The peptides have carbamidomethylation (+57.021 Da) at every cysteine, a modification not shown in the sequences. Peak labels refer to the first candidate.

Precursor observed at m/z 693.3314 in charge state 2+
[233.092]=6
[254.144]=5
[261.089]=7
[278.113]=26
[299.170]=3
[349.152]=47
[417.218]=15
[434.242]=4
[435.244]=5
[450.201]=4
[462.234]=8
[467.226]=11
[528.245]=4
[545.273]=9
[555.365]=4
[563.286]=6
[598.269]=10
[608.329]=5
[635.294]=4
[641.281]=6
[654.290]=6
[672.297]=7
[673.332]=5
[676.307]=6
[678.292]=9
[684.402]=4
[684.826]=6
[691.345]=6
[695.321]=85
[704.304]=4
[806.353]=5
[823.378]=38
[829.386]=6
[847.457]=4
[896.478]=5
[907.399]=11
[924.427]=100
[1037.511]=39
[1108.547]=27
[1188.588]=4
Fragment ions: 467.226 -> y3, 598.269 -> y4, 695.321 -> y5, 823.378 -> y6, 924.427 -> y7, 1037.511 -> y8, 1108.547 -> y9, 278.113 -> b2, 349.152 -> b3, 462.234 -> b4, 563.286 -> b5, 691.345 -> b6, 450.201 -> y3-NH3, 678.292 -> y5-NH3, 806.353 -> y6-NH3, 907.399 -> y7-NH3, 261.089 -> b2-NH3, 545.273 -> b5-H2O, 673.332 -> b6-H2O, 434.242 -> a4, 684.826 -> precursor-NH3++, 299.170 -> internal NAI
Top candidate: YNAITQPMYER - high
Modifications: none
Explained intensity: 82%
Cleavages seen: 7 of 10
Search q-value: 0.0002
Observed mass: 1384.648 Da
Residues the ladder does not order: Y1-N2, Y9-R11

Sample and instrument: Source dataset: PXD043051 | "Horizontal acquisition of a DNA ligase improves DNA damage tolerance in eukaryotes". Species sampled: Adineta vaga. Recorded for this sample: material: whole animal soluble protein extract. Proteins were proteolysed with trypsin. Run on timsTOF Pro.